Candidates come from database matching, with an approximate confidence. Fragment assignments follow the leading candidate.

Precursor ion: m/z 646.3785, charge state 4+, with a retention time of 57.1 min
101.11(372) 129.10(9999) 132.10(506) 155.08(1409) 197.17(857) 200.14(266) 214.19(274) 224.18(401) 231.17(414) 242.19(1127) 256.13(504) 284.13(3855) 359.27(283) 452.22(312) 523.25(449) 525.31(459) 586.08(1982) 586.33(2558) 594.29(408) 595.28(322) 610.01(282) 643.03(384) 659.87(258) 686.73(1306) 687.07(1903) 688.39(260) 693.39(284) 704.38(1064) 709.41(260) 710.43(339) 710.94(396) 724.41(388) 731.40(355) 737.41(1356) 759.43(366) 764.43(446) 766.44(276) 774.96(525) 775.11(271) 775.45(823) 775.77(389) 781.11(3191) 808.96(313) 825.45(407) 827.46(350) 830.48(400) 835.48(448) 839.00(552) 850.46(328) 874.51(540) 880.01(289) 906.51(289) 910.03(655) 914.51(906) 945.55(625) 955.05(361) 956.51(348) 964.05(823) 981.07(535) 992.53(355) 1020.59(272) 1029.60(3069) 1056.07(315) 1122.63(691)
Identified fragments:
132.10	y1 +L
231.17	y2 +V
359.27	y3 +K
688.39	y6 +EEA
825.45	y7 +H
710.43	y12(2+)
774.96	y13(2+) +E
839.00	y14(2+) +Q
874.51	y15(2+) +A
910.03	y16(2+) +A
945.55	y17(2+) +A
981.07	y18(2+) +A
1029.60	y19(2+) +P
686.73	y19(3+)
1122.63	y21(2+) +GE
781.11	y22(3+) +P
586.08	y22(4+)
242.19	b2 +KI
525.31	b5 +PGE
693.39	b7 +PA
764.43	b8 +A
835.48	b9 +A
906.51	b10 +A
766.44	b15(2+)
830.48	y14-NH3(2+)
1020.59	y19-H2O(2+)
224.18	b2-H2O
101.11	a1
214.19	a2
284.13	internal-PGE
452.22	internal-PGEPA
523.25	internal-PGEPAA
586.33	y22(4+)+i
687.07	y19(3+)+i
710.94	y12(2+)+i
Match: KIPGEPAAAAQELVRLLHEEAKVL, probability 0.99
Molecular formula: C116H196N32O34 | Calculated monoisotopic mass: 2581.4592 Da | Explained intensity: 56% | Bonds covered: 16 of 23 | Taxon: Acididesulfobacillus acetoxydans | Neutral mass: 2581.485 Da

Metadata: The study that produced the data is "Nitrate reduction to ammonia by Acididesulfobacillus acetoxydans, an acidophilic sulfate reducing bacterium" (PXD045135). The sample was sourced from Acididesulfobacillus acetoxydans. Sample details: strain: DSM 29876; material: cells; medium: anoxic basal medium with glycerol and yeast extract; time: mid-exponential phase; treatment: sulfate as electron acceptor (20 mM sulfate). The proteins had been digested by trypsin. Fragmentation was carried out by HCD, with Orbitrap Exploris 480 as the instrument.